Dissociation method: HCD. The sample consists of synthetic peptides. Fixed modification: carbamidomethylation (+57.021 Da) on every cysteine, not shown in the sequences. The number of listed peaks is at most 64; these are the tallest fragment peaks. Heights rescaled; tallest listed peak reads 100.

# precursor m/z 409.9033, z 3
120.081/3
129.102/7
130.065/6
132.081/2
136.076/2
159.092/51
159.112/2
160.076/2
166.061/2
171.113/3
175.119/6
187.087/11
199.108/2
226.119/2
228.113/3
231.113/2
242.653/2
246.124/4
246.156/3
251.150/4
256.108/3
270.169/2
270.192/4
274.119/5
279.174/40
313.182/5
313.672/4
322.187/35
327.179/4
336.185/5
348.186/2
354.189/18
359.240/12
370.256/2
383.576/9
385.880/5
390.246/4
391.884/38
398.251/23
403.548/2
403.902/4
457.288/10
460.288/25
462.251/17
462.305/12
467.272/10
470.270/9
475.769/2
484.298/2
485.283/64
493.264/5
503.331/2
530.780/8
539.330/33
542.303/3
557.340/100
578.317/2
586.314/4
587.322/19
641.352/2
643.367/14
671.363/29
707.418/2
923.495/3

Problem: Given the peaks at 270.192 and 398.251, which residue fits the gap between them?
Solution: Here the gap is 128.059, a match for glutamine (Q) with its residue mass of 128.059.

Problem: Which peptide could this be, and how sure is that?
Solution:
  RLQSWPTLAR	near certain

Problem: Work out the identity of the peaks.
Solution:
159.092 immonium W
171.113 int(PT-CO)
175.119 y1
199.108 int(PT)
246.124 int(SW-CO)
246.156 y2
256.108 int(SW-H2O)
270.169 y5-H2O²⁺
270.192 b2
274.119 int(SW)
279.174 y5²⁺
327.179 b5-H2O²⁺
336.185 b5²⁺
359.240 y3
370.256 a3
398.251 b3
403.902 p-H2O³⁺
457.288 a4
460.288 y4
467.272 b4-H2O
485.283 b4
539.330 y5-H2O
557.340 y5
643.367 a5
671.363 b5

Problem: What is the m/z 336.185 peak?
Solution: The peak at m/z 336.185 is the ion b5²⁺, which here means the first 5 residues (RLQSW), charge 2+.